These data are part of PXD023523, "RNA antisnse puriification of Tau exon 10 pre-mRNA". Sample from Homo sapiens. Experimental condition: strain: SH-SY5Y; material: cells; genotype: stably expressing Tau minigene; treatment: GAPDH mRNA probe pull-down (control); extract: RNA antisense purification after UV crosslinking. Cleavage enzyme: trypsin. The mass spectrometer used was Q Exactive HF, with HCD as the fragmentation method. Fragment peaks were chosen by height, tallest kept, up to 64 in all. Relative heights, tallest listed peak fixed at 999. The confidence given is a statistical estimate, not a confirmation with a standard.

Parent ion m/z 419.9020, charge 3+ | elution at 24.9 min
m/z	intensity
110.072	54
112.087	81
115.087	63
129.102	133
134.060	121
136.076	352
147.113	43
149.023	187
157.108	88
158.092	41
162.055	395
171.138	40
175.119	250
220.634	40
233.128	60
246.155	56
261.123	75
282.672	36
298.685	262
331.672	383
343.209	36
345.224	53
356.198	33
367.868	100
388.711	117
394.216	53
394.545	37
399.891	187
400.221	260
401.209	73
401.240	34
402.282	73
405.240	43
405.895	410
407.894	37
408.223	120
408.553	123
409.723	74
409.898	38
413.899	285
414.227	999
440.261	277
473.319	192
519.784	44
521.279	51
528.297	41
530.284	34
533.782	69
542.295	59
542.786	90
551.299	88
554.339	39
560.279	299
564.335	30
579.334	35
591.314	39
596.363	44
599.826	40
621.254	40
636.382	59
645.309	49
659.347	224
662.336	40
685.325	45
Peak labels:
m/z 175.119: y1
m/z 246.155: y2
m/z 343.209: y3
m/z 440.261: y4
m/z 220.634: y4^2+
m/z 596.363: y5
m/z 298.685: y5^2+
m/z 356.198: y6^2+
m/z 551.299: y9^2+
m/z 367.868: y9^3+
m/z 662.336: b5
m/z 331.672: b5^2+
m/z 409.723: b6^2+
m/z 542.295: b9^2+
m/z 157.108: y1-H2O
m/z 158.092: y1-NH3
m/z 579.334: y5-NH3
m/z 542.786: y9-NH3^2+
m/z 530.284: b4-NH3
m/z 645.309: b5-NH3
m/z 401.209: b6-NH3^2+
m/z 533.782: b9-NH3^2+
m/z 413.899: parent-H2O^3+
m/z 414.227: parent-NH3^3+
m/z 112.087: imm R-NH3
Best match: RSRFDRPPAR 99%
Modifications: none | Calculated monoisotopic mass: 1256.6850 Da | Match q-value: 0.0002 | Protein: Serine/arginine-rich splicing factor 7 (SRSF7, Q16629) | Protein's organism: Homo sapiens | Measured neutral mass: 1256.684 Da